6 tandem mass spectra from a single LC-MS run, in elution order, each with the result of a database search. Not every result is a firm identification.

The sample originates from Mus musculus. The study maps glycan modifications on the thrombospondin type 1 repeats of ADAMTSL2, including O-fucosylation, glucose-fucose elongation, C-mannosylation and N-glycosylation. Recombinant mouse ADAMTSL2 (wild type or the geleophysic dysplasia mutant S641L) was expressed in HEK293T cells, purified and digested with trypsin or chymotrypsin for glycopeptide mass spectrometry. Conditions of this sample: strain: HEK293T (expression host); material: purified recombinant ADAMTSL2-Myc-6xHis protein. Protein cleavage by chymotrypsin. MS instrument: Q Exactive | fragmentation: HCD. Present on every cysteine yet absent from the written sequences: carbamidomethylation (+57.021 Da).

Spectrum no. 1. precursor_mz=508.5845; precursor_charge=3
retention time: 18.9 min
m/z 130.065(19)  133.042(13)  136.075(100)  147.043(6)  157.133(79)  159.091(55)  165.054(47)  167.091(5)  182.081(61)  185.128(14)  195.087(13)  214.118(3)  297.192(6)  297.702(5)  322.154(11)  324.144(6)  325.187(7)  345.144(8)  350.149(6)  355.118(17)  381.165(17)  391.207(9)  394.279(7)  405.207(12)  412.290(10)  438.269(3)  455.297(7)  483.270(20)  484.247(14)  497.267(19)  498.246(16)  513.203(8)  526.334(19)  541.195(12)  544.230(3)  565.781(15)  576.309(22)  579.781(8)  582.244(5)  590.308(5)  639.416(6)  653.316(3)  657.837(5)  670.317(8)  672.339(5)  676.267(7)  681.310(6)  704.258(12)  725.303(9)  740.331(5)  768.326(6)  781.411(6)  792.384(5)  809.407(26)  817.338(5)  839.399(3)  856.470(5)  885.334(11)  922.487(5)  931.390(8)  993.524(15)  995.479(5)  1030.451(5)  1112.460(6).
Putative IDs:
#1 AIKVNLCGHWYY | high, 99%
Molecular formula: C72H102N18O17S; Error: -4.9 ppm; Bond coverage: 9 of 11
Peak labels: 133.042 -> immonium C(cam), 136.075 -> immonium Y, 157.133 -> a2, 159.091 -> immonium W, 167.091 -> int. GH-CO, 182.081 -> y1, 185.128 -> b2, 195.087 -> int. GH, 214.118 -> int. VN, 322.154 -> int. WY-CO, 324.144 -> int. HW, 345.144 -> y2, 350.149 -> int. WY, 355.118 -> int. CGH, 381.165 -> int. GHW, 394.279 -> b4-H2O, 412.290 -> b4, 455.297 -> int. IKVN, 497.267 -> b9^2, 526.334 -> b5, 541.195 -> int. CGHW, 544.230 -> int. GHWY, 590.308 -> b10^2, 639.416 -> b6, 670.317 -> y10^2, 725.303 -> y5, 856.470 -> b8, 885.334 -> y6, 993.524 -> b9, 1112.460 -> y8

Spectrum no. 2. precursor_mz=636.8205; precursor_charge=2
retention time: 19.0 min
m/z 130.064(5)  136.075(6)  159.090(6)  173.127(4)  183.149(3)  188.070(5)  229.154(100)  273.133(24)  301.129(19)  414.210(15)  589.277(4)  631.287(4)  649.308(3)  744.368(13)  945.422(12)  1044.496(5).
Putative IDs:
#1 NWIQDKCVPL | fairly high, 90%
Molecular formula: C57H89N15O16S; Error: -5.3 ppm; Bond coverage: 4 of 9
Peak labels: 159.090 -> immonium W, 229.154 -> y2, 273.133 -> a2, 301.129 -> b2, 414.210 -> b3, 945.422 -> b7, 1044.496 -> b8

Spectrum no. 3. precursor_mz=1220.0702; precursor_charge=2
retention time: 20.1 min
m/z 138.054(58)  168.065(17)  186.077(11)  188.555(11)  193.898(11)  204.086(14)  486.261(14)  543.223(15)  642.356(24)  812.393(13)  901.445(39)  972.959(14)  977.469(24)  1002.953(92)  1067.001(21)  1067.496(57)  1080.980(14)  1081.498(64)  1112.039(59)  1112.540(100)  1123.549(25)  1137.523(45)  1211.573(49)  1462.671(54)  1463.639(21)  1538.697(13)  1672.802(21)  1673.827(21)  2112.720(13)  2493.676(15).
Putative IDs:
#1 TDLRGVCVSGKCEPIGCDGVLF | fairly high, 90%
Molecular formula: C102H167N29O34S3; Error: -5.5 ppm; Bond coverage: 9 of 21
Peak labels: 486.261 -> b4, 543.223 -> int. PIGCD, 642.356 -> b6, 901.445 -> b8, 977.469 -> y9, 1002.953 -> b18^2, 1080.980 -> b20^2, 1112.039 -> y20^2, 1112.540 -> y20^2 13C, 1137.523 -> b21^2, 1211.573 -> precursor-NH3^2, 1462.671 -> b13, 1538.697 -> y14, 1672.802 -> b15

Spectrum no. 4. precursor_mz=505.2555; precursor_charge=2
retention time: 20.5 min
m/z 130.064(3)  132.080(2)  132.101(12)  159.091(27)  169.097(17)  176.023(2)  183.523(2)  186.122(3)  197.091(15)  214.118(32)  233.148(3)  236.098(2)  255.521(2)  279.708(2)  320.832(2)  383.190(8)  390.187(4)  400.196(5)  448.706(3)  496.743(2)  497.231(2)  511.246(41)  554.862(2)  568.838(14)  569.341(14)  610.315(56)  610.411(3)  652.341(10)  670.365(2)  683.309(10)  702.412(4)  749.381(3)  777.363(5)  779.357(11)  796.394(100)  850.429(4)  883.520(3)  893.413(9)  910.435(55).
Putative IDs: unidentified

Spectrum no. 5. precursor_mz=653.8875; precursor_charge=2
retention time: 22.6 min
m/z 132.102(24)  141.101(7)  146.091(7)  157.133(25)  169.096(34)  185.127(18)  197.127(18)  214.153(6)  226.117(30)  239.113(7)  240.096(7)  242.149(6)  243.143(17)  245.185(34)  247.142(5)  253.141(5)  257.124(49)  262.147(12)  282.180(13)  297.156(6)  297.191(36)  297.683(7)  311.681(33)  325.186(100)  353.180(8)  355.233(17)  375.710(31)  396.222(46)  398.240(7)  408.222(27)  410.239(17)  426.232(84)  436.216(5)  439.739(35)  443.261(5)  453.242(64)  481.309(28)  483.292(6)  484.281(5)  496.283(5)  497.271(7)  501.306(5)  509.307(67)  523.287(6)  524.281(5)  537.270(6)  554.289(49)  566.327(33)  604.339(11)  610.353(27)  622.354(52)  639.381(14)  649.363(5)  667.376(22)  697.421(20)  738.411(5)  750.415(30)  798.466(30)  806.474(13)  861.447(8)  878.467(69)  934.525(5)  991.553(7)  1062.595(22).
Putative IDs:
#1 ALPAGVTPVQQLL | low, 50%
#2 ALPAGVTPVQQIL | low, 50%
These differ only by I and L, which have the same mass.
Peak labels, assuming the first: 132.102 -> y1, 157.133 -> a2, 185.127 -> b2, 226.117 -> int. PAG, 245.185 -> y2, 282.180 -> b3, 325.186 -> int. PVQ, 355.233 -> y3-H2O, 410.239 -> b5, 426.232 -> int. TPVQ, 453.242 -> int. PVQQ, 481.309 -> a6, 483.292 -> y4-H2O, 484.281 -> y4-NH3, 501.306 -> y4, 509.307 -> b6, 523.287 -> int. PAGVTP, 566.327 -> int. PVQQL, 610.353 -> b7, 697.421 -> y6, 798.466 -> y7, 806.474 -> b9, 934.525 -> b10, 1062.595 -> b11

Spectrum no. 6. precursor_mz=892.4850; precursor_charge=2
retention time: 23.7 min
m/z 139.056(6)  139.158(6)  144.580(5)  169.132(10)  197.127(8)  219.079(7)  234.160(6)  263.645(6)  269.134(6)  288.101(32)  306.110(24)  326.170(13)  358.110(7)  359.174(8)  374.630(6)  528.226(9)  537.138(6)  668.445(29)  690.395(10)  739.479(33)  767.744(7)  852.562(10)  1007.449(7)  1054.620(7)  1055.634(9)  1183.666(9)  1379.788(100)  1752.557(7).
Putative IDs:
#1 SMSVPVESDIAPVARLL | high, 99%
Molecular formula: C78H134N20O25S; Error: +0.3 ppm; Bond coverage: 8 of 16
Peak labels: 169.132 -> int. VP-CO, 197.127 -> int. VP, 219.079 -> b2, 288.101 -> b3-H2O, 306.110 -> b3, 326.170 -> int. PVE, 528.226 -> int. PVESD, 668.445 -> y6, 690.395 -> y13^2, 739.479 -> y7, 852.562 -> y8, 1054.620 -> y10, 1183.666 -> y11, 1379.788 -> y13